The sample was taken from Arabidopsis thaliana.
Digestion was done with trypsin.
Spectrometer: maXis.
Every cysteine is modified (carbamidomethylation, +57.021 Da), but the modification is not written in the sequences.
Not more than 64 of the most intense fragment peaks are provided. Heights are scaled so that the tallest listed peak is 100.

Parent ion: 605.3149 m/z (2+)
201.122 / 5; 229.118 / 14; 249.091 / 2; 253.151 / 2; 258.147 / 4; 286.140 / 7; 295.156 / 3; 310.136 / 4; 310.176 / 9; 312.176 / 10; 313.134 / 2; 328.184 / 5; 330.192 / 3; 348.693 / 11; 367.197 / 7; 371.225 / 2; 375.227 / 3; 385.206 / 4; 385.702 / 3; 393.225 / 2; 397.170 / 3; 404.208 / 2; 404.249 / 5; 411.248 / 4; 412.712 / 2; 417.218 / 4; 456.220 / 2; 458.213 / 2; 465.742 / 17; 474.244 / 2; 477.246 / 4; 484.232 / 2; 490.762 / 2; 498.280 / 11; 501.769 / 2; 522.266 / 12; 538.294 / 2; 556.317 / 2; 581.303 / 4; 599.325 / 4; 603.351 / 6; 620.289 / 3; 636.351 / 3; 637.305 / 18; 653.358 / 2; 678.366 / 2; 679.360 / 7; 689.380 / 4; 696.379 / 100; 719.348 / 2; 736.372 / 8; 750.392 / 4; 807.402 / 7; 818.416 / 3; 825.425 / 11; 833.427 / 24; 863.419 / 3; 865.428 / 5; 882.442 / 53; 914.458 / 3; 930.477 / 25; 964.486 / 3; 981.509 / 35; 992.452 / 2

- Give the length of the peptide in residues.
  Residue count: 11.

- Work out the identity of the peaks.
  312.176  y2 +HR
411.248  y3 +V
498.280  y4 +S
599.325  y5 +T
696.379  y6 +P
348.693  y6^2+
825.425  y7 +E
882.442  y8 +G
981.509  y9 +V
229.118  b2 +EV
328.184  b3 +V
385.206  b4 +G
295.156  y2-17
678.366  y6-18
679.360  y6-17
807.402  y7-18
404.208  y7-18^2+
865.428  y8-17
964.486  y9-17
310.176  b3-18
367.197  b4-18
201.122  a2
286.140  int VGE
522.266  int PTSVH

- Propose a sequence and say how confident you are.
  EVVGEPTSVHR (0.99)

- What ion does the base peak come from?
  For m/z 696.379, the assignment is y6: the last 6 residues (PTSVHR), charge 1+.

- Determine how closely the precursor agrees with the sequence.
  The error is +0.2 ppm relative to the theoretical m/z of 605.3148.